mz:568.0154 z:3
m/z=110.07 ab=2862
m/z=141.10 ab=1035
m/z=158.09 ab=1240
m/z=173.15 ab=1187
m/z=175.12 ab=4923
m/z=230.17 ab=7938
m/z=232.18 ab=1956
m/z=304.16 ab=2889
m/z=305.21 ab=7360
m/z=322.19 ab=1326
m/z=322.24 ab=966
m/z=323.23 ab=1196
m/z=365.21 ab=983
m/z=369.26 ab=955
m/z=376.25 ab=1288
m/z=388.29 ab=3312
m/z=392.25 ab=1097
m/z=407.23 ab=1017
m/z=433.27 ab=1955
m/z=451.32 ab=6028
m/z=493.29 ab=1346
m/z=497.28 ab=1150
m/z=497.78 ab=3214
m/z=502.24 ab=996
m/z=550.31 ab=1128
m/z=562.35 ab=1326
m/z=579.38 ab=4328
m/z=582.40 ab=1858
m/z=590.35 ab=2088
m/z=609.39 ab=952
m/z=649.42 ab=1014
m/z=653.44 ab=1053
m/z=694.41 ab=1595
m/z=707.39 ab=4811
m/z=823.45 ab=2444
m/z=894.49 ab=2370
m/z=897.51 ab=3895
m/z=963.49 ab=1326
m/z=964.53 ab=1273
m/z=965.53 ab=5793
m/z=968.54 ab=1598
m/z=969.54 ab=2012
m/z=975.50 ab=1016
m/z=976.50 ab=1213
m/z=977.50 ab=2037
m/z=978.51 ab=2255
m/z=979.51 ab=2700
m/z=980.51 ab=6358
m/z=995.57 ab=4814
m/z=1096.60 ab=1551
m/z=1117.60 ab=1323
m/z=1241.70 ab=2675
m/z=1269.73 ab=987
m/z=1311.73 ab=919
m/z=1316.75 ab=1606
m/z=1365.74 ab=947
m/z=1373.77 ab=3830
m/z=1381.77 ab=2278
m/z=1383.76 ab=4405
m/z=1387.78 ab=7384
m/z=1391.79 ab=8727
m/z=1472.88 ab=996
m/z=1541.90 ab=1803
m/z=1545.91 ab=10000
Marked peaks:
* 305.21 = cleaved tag
* 451.32 = y1
* 965.53 = y6
* 579.38 = y2
* 823.45 = y4
* 894.49 = y5
* 694.41 = y3
* 562.35 = y2-17
* 369.26 = b1^2
Match: [TMTpro]-K[TMTpro]AAEDQK[TMTpro], fairly confident, 90%
Calculated monoisotopic mass: 1701.0243 Da
Precursor error: +0.1 ppm
Bond coverage: 6 of 6
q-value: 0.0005
Protein: Nucleolar transcription factor 1 (Ubtf, P25976)
Protein positions: 533-539
Neutral mass: 1701.024 Da
Residues the ladder does not order: none

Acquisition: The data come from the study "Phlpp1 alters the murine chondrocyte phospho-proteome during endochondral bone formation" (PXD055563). Material from Mus musculus was analysed. Digestion protease: trypsin. Tandem mass spectra were obtained on Orbitrap Fusion Lumos.